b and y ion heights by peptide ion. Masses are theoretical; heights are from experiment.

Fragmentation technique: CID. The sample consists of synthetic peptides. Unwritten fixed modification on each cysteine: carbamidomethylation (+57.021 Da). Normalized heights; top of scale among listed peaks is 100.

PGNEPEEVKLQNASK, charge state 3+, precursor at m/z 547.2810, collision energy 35
234.145	4	y2
269.124	7	b3
305.182	2	y3
330.687	3	y6 2+
394.735	10	y7 2+
398.167	24	b4
419.225	5	y4
444.269	45	y8 2+
495.220	2	b5
508.790	9	y9 2+
573.312	1	y10 2+
611.309	1	b11 2+
621.838	100	y11 2+
624.262	7	b6
660.367	37	y6
668.331	4	b12 2+
686.359	10	y12 2+
703.849	3	b13 2+
743.381	46	y13 2+
747.365	4	b14 2+
753.305	20	b7
771.892	90	y14 2+
788.462	12	y7
852.373	13	b8
887.531	4	y8
980.468	2	b9
1016.573	2	y9
1242.669	2	y11

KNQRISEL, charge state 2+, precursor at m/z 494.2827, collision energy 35
243.145	14	b2
261.145	2	y2
320.698	2	b5 2+
348.177	3	y3
364.214	7	b6 2+
373.214	2	y6 2+
428.735	85	b7 2+
430.235	11	y7 2+
461.261	5	y4
527.305	8	b4
617.362	8	y5
640.389	10	b5
727.421	8	b6
745.420	23	y6
856.464	3	b7
859.463	100	y7

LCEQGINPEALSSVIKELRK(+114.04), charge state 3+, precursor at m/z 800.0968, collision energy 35
261.156	1	y1
274.122	8	b2
403.165	4	b3
530.341	2	y3
531.223	6	b4
543.835	2	y8 2+
587.351	4	y9 2+
588.245	3	b5
643.893	2	y10 2+
659.383	4	y4
679.412	4	y11 2+
701.329	8	b6
787.478	5	y5
792.459	23	y13 2+
815.372	3	b7
849.481	62	y14 2+
870.453	2	b16 2+
900.562	3	y6
906.023	18	y15 2+
912.424	1	b8
934.534	35	y16 2+
934.975	49	b17 2+
991.517	3	b18 2+
998.563	34	y17 2+
999.631	10	y7
1041.467	1	b9
1063.084	100	y18 2+
1069.567	3	b19 2+
1086.663	4	y8
1112.504	1	b10
1143.099	2	y19 2+
1173.695	2	y9